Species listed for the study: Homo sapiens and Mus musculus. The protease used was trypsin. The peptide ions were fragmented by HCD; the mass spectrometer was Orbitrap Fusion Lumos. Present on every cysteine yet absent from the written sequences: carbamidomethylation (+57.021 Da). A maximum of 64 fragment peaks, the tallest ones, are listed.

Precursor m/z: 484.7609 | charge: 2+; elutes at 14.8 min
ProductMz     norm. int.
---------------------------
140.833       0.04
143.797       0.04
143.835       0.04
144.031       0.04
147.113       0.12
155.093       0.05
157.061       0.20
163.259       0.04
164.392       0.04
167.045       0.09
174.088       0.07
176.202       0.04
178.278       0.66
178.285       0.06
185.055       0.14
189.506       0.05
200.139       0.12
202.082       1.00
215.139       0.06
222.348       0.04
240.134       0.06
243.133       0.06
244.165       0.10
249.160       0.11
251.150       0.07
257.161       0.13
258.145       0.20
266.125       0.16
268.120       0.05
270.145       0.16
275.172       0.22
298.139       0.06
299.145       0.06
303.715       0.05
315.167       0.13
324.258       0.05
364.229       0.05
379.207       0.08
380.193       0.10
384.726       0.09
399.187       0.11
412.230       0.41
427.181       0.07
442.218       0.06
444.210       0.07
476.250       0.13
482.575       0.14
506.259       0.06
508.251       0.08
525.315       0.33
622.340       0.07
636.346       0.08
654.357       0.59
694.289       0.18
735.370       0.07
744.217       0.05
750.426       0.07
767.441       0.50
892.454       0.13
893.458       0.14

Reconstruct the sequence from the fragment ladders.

For precursor m/z 484.7609 and charge 2+: neutral mass 967.507 Da.

y series (read from the C-terminus; start 19.018, water plus a proton):
y1 147.113: +128.095 = K
y2 275.172: +128.059 = Q
y3 412.230: +137.058 = H
y4 525.315: +113.085 = L/I
y5 654.357: +129.042 = E
y6 767.441: +113.084 = L/I
From the last y ion to the whole peptide (MH+): 201.07 = maybe N + S; order not shown

b ladder from the N-terminus, baseline proton = 1.007:
b2 202.082: +201.075 = maybe N + S; order not shown
b3 315.167: +113.085 = L/I
b4 444.210: +129.043 = E

Reading, N- to C-terminus: [201.075 Da]LELHQK (unresolved stretches are given as masses). L stands for leucine or isoleucine, which have the same mass.

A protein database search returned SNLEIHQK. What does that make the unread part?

Gap 201.075 -> SN (201.075)
Its calculated mass is 967.509 Da, and the precursor gives 967.507.

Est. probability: 99%
Peaks accounted for:
m/z 147.113: y1
m/z 174.088: a2
m/z 185.055: b2-NH3
m/z 202.082: b2
m/z 215.139: int LE-CO
m/z 243.133: int LE
m/z 251.150: int IH
m/z 257.161: y2-H2O
m/z 258.145: y2-NH3
m/z 266.125: int HQ
m/z 275.172: y2
m/z 298.139: b3-NH3
m/z 315.167: b3
m/z 379.207: int IHQ
m/z 380.193: int EIH
m/z 412.230: y3
m/z 427.181: b4-NH3
m/z 444.210: b4
m/z 476.250: precursor-NH3++
m/z 508.251: int EIHQ
m/z 525.315: y4
m/z 636.346: y5-H2O
m/z 654.357: y5
m/z 767.441: y6